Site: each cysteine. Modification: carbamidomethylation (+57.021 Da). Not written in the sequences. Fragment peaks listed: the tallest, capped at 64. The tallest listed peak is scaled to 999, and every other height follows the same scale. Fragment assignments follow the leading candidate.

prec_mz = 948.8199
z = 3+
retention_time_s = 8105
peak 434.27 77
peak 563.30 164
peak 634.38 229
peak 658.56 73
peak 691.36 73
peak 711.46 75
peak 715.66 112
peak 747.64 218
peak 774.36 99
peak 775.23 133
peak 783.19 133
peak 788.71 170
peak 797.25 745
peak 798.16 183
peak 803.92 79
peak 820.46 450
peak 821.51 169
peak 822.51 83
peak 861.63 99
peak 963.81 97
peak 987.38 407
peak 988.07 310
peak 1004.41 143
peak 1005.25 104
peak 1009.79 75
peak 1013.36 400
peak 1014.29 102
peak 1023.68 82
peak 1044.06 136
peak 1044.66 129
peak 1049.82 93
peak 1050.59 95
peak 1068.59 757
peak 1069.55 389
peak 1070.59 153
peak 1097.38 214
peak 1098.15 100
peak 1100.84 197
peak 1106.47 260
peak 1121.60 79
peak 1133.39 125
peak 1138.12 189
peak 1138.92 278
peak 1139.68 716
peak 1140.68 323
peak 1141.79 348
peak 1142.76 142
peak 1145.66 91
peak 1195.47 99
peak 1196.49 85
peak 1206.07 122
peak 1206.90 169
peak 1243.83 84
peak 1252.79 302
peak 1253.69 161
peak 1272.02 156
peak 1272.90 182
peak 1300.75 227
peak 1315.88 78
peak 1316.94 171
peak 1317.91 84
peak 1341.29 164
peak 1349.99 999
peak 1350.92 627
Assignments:
434.27  y4
563.30  y5
634.38  y6
658.56  b12²⁺
715.66  b13²⁺
797.25  b14²⁺
820.46  y7
821.51  y7 isotope
1013.36  b18²⁺
1023.68  y18-H2O²⁺
1050.59  y9-H2O
1068.59  y9
1069.55  y9 isotope
1106.47  b19²⁺
1121.60  y10-H2O
1138.12  y20²⁺
1139.68  y10
1140.68  y10 isotope
1141.79  b20²⁺
1145.66  b10
1206.07  b21²⁺
1252.79  y11
1253.69  y11 isotope
1272.02  b22²⁺
1315.88  b12
1316.94  y23²⁺
1349.99  b24²⁺
Best match: VLELDPNHVQGLNYLAFTWAEMGVK 99%
PTMs: none; Elemental formula: C131H198N32O37S; Calculated monoisotopic mass: 2843.4316 Da; Precursor error: +2.2 ppm; Share of listed intensity explained: 57%; Bond coverage: 14 of 24; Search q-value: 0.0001; Protein: Uncharacterized protein (B9G79_17195, A0A1Z3NCH7); Location: 478-502; Measured neutral mass: 2843.438 Da

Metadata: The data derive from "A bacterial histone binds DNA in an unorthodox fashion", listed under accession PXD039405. Peptides were generated by digestion with trypsin. Method used for fragmentation: CID. Fragments were measured at unit resolution, so match them within 0.5 m/z.